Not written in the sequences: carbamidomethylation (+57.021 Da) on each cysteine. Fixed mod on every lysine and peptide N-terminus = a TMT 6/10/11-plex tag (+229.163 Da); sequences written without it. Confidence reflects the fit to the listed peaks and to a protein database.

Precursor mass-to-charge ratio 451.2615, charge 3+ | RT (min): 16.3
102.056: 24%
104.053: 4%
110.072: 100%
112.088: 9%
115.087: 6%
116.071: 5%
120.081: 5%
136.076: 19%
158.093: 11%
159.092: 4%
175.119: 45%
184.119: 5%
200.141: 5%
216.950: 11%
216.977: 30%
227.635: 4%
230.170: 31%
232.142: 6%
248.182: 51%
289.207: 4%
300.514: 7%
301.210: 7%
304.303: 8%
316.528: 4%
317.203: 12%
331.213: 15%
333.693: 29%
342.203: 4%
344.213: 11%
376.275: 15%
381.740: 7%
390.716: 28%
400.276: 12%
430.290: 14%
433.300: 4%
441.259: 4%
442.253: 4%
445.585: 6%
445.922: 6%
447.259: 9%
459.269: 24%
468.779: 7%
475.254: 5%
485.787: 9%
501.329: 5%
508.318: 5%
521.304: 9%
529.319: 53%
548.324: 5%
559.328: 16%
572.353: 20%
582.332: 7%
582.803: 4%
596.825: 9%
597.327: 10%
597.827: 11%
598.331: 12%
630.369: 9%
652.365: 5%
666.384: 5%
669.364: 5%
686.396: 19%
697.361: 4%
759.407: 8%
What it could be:
1) AVEHNIQVGR (almost certain, 99%)
Modifications: only the fixed ones
Mass error: +4.1 ppm
Cleavages seen: 9 of 9
Protein's organism: Rattus norvegicus
Identified fragments: {"102.056": "imm. E", "110.072": "imm. H", "112.088": "imm. R-17", "158.093": "y1-17", "175.119": "y1", "230.170": "intact tag", "232.142": "y2", "301.210": "b1", "331.213": "y3", "333.693": "b4^2+", "390.716": "b5^2+", "400.276": "b2", "441.259": "y4-18", "445.585": "prec-17^3+", "445.922": "prec-17^3+ M+1", "447.259": "b6^2+", "459.269": "y4", "501.329": "a3", "529.319": "b3", "572.353": "y5", "666.384": "b4", "669.364": "y6-17", "686.396": "y6"}

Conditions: The biological source of the sample is Rattus norvegicus. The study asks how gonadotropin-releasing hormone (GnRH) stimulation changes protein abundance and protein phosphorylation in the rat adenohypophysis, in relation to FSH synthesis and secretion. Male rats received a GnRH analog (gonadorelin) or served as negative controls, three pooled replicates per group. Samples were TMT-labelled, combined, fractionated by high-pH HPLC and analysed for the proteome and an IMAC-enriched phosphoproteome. Recorded for this sample: material: adenohypophysis; multiplexed conditions: negative control and GnRH (gonadorelin) treated. Digest: trypsin. Spectra were acquired by HCD fragmentation; the instrument was Q Exactive HF.